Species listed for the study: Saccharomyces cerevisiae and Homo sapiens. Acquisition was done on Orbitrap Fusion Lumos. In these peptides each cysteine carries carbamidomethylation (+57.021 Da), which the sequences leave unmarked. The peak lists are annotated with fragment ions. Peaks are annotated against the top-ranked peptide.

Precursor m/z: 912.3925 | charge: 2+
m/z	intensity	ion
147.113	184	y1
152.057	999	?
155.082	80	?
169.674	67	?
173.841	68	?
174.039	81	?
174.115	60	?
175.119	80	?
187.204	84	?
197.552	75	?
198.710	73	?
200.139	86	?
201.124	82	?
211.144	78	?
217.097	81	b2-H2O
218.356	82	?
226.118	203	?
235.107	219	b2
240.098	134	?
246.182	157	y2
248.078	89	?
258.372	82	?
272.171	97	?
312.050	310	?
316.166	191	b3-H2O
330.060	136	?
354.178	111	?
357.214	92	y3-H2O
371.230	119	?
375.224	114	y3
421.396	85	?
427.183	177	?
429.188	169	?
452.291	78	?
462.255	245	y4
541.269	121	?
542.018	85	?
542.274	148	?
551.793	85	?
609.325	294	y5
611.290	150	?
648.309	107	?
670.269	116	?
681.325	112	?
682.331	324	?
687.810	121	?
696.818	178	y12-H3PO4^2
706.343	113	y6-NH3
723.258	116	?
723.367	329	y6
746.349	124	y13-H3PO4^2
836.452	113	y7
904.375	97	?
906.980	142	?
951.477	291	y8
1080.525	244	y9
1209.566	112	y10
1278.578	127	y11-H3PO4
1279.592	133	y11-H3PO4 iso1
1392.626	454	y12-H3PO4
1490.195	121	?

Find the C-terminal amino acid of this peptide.
Residue: lysine (K).

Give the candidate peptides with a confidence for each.
FSVNS[+79.9663]EEDLNFSEVK
Estimated probability: 99%